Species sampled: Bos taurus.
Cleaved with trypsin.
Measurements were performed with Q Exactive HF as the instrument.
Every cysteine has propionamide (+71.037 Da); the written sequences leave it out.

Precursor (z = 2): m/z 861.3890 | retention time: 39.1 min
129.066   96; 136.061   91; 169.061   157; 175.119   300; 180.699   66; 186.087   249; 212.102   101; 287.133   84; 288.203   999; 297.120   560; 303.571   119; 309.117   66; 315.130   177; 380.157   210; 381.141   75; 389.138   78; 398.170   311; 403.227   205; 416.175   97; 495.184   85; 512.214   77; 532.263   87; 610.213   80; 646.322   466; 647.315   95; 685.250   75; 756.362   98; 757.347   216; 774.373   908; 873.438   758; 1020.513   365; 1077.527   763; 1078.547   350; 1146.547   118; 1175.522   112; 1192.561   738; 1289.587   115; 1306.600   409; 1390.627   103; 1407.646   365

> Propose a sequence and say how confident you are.
EGQTNN[Deamidated]GFVQNEDIR 99%

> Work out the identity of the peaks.
* 288.203 = y2
* 774.373 = y6
* 1077.527 = y9
* 873.438 = y7
* 1192.561 = y10
* 297.120 = b3-H2O
* 646.322 = y5
* 1306.600 = y11
* 1407.646 = y12
* 1020.513 = y8
* 398.170 = b4-H2O
* 175.119 = y1
* 186.087 = internal-GQ
* 757.347 = y6-NH3
* 403.227 = y3
* 315.130 = b3
* 169.061 = b2-H2O
* 1289.587 = y11-NH3
* 1175.522 = y10-NH3
* 1390.627 = y12-NH3
* 756.362 = y6-H2O
* 416.175 = b4
* 532.263 = y4
* 287.133 = a3
* 512.214 = b5-H2O
* 685.250 = b7-NH3